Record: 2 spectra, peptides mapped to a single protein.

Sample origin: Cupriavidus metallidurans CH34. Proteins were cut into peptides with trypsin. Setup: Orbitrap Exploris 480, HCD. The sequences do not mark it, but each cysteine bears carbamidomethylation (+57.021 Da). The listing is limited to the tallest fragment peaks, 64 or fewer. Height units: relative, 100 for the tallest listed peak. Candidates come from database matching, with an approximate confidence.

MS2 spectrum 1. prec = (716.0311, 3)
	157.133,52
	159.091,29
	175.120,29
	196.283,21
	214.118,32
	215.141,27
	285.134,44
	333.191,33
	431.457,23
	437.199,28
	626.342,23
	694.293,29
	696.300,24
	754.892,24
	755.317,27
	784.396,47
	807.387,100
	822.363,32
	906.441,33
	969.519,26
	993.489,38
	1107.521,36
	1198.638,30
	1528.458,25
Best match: FHEVLGTIAANSVLQEMMR (0.99)
Assigned peaks: y6 at 807.39, b7 at 784.40, b2 at 285.13, y8 at 993.49, y9 at 1107.52, y7 at 906.44, y1 at 175.12, y5 at 694.29, y3 at 437.20, internal-TI at 215.14, b5 at 626.34

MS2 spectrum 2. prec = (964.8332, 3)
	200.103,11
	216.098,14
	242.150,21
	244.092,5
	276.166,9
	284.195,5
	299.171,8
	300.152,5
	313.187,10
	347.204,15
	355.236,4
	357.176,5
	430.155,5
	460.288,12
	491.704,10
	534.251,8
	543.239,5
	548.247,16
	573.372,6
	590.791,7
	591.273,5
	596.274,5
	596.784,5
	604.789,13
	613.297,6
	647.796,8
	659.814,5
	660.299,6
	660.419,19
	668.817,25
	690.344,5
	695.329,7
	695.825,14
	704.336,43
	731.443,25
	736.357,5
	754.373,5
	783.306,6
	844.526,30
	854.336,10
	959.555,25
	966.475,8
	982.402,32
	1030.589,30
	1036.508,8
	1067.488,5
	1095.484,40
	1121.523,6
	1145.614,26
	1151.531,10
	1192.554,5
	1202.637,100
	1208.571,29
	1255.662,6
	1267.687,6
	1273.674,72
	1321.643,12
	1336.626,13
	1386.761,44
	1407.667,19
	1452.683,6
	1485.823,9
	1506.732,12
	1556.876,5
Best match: TNWDEHAQILQAVIAGDADLASLLATR (0.99)
Assigned peaks: y12 at 1202.64, y13 at 1273.67, y14 at 1386.76, b12^2 at 704.34, b9 at 1095.48, b8 at 982.40, y10 at 1030.59, y8 at 844.53, b10 at 1208.57, y11 at 1145.61, y7 at 731.44, b11^2 at 668.82, y9 at 959.56, internal-QI at 242.15, b12 at 1407.67, b9^2 at 548.25, y3 at 347.20, b2 at 216.10, b12-NH3^2 at 695.83, b10^2 at 604.79, b11 at 1336.63, b13 at 1506.73, y4 at 460.29, internal-AQ at 200.10, b7 at 854.34, internal-AQI at 313.19, b8^2 at 491.70, y15 at 1485.82, y2 at 276.17, internal-QAV at 299.17, b12-H2O^2 at 695.33, b11-NH3^2 at 660.30, y5 at 573.37, b6 at 783.31, y13-H2O at 1255.66, internal-IAGD at 357.18, internal-AGD at 244.09, b11-H2O^2 at 659.81, a9 at 1067.49, b10-NH3^2 at 596.27, internal-AVI at 284.20, y16 at 1556.88, internal-QIL at 355.24

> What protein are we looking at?
Transcriptional regulator, GntR family (Rmet_3629, Q1LH75).

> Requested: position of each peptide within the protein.
FHEVLGTIAANSVLQEMMR (153-171), TNWDEHAQILQAVIAGDADLASLLATR (191-217).

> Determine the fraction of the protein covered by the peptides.
They cover 19% of the protein, 46 of its 246 residues.